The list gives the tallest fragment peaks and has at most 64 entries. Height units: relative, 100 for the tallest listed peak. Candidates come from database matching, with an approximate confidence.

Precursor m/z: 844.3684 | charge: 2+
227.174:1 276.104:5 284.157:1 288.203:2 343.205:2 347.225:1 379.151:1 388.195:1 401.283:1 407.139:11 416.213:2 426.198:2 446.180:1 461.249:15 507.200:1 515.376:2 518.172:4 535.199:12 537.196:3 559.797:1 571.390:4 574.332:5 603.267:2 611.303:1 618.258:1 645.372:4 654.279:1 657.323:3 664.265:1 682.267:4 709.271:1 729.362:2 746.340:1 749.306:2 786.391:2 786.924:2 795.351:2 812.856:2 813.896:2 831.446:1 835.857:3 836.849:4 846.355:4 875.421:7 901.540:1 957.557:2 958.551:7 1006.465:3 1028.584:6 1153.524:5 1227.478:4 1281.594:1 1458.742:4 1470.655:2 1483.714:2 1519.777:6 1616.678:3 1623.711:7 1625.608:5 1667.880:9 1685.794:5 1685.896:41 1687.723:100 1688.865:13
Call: SMGMQFMDDAIWQK
Estimated probability: 55%
Next best: AM(ox)GMQFMDDAIWQK [25%]; AMGM(ox)QFMDDAIWQK [10%]
Interpreted peaks (top candidate):
p: 1687.723
y3: 461.249
b5: 535.199
b4: 407.139
y7: 875.421
y9: 1153.524
b3: 276.104
y4: 574.332
y5: 645.372
b11: 1227.478
b5-NH3: 518.172
b6: 682.267
y8: 1006.465
p-NH3²⁺: 835.857
y10: 1281.594
b6-H2O: 664.265

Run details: The origin of the sample is Akkermansia muciniphila ATCC BAA-835. Proteins were proteolysed with trypsin. The experiment used timsTOF Pro as its mass spectrometer.